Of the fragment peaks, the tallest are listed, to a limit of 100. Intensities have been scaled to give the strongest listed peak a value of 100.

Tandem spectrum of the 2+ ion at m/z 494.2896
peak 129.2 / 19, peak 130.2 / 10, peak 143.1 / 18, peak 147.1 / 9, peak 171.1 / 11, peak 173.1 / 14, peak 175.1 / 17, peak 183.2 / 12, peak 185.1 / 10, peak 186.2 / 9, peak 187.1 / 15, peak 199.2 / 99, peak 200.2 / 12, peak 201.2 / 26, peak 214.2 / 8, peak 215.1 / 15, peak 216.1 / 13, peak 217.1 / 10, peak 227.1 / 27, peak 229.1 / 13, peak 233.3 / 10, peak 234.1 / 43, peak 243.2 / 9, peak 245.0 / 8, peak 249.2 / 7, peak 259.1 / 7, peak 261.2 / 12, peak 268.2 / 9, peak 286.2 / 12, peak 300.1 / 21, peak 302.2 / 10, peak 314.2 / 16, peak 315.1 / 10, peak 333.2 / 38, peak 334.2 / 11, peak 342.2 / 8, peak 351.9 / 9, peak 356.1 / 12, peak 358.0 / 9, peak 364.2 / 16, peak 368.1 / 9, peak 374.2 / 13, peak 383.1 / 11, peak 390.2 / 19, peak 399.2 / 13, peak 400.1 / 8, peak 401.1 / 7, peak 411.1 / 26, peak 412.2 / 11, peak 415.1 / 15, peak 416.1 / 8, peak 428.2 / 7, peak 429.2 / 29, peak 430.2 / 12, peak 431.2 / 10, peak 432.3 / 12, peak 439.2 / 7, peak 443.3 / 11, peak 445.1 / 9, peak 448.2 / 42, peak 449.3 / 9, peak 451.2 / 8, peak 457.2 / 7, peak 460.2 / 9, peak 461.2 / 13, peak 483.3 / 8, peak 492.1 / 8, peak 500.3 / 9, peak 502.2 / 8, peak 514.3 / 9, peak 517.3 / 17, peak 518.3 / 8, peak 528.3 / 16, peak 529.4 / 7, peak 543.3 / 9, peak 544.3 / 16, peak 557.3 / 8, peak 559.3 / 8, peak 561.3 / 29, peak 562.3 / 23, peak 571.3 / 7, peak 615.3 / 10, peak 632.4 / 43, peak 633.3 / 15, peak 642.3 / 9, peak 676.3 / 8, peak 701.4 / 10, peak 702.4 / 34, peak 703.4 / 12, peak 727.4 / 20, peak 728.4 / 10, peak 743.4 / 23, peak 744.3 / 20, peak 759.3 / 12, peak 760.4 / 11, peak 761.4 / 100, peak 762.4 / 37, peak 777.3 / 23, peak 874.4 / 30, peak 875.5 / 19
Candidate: ILEAIDVSK
Assignment confidence: 99%
Modifications: none; Calculated monoisotopic mass: 986.5648 Da; Error: -0.2 ppm; Bond coverage: 8 of 8; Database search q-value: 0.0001; Taxon: Trichodesmium erythraeum; Neutral mass: 986.565 Da
Peaks accounted for: 147.1 -> y1, 234.1 -> y2, 333.2 -> y3, 448.2 -> y4, 561.3 -> y5, 632.4 -> y6, 761.4 -> y7, 874.4 -> y8, 227.1 -> b2, 356.1 -> b3, 543.3 -> y5-18, 544.3 -> y5-17, 615.3 -> y6-17, 743.4 -> y7-18, 199.2 -> a2, 449.3 -> y4 13C, 633.3 -> y6 13C, 762.4 -> y7 13C, 875.5 -> y8 13C

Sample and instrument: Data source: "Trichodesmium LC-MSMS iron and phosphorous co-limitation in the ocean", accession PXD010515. The sample was taken from Trichodesmium erythraeum IMS101. Conditions of this sample: strain: IMS101. Digested with trypsin. The experiment used Orbitrap Fusion as its mass spectrometer. MS2 resolution: low (0.5 m/z tolerance).